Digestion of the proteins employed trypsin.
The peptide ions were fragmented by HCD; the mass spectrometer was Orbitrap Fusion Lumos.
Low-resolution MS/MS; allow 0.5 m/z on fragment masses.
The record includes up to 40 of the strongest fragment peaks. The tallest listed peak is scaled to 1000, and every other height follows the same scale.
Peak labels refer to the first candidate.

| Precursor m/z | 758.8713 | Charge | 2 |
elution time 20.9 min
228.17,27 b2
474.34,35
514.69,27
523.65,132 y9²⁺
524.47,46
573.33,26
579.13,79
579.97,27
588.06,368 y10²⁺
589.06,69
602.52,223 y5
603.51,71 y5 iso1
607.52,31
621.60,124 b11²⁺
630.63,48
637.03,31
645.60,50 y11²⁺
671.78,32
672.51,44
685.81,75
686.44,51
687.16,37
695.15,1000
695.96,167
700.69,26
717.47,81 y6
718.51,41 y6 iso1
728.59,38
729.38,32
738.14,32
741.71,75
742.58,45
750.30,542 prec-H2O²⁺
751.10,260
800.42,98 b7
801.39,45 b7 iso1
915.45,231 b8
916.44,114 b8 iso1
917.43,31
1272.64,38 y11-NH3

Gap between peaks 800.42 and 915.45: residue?
The gap comes to 115.03. The residue that fits is aspartate (D), residue mass 115.03.

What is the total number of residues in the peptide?
The peptide has 13 residues.

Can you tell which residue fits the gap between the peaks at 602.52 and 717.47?
They sit 114.95 apart, and that matches aspartate (D) (residue mass 115.03).

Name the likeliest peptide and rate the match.
1. VQDEGRDDGLREK | almost certain, 99%

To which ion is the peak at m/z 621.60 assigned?
The peak at m/z 621.60 is assigned to b11²⁺, which represents the first 11 residues (VQDEGRDDGLR), charge 2+.

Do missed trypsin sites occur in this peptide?
Missed cleavages: 2; C-terminal to R6 and R11.